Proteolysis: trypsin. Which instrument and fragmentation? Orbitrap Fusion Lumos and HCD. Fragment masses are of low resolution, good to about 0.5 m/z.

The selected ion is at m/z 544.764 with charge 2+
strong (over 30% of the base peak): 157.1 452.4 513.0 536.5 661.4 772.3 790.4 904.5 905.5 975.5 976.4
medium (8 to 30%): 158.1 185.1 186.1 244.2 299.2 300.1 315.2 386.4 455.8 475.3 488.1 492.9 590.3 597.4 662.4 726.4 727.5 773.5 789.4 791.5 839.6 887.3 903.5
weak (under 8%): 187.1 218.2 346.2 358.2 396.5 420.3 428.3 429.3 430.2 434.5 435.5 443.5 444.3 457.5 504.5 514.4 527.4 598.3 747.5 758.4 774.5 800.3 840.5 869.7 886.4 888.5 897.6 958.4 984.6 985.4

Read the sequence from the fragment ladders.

At charge 2+, a precursor m/z of 544.764 gives a neutral mass of 1087.513 Da.

We read the y series from the C-terminus, starting from water plus a proton (19.018):
y2 218.2: +199.2 = a gap (could be A + K/Q, in either order)
y3 346.2: +128.0 = K/Q
y4 475.3: +129.1 = E
y5 590.3: +115.0 = D
y6 661.4: +71.1 = A
y7 789.4: +128.0 = K/Q
y8 904.5: +115.1 = D
y9 975.5: +71.0 = A
Delta mass, final y ion to intact peptide (MH+): 113.0 = L/I

b ions: N-terminus first, starting mass one proton (1.007):
b2 185.1: +184.1 = a gap (could be A + L/I, or P + S, in either order)
b4 428.3: +243.2 = a gap (could be D + K/Q, or E + N, or G + W, or R + S, in either order)

These steps get as far as LAD(K/Q)ADE(K/Q)<199.2>, leaving the gaps open. I and L are not distinguished.

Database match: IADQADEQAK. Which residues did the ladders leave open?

199.2 = AK (calculated 199.132)
The whole peptide comes to 1087.515 Da, against 1087.513 measured.

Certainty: 0.99
Matched peaks:
157.1: a2+
185.1: b2+
218.2: y2+
346.2: y3+
386.4: y7-H2O++
428.3: b4+
475.3: y4+
590.3: y5+
661.4: y6+
662.4: y6+ M+1
726.4: b7-NH3+
727.5: b7-NH3+ M+1
789.4: y7+
886.4: y8-H2O+
904.5: y8+
905.5: y8+ M+1
958.4: y9-NH3+
975.5: y9+
976.4: y9+ M+1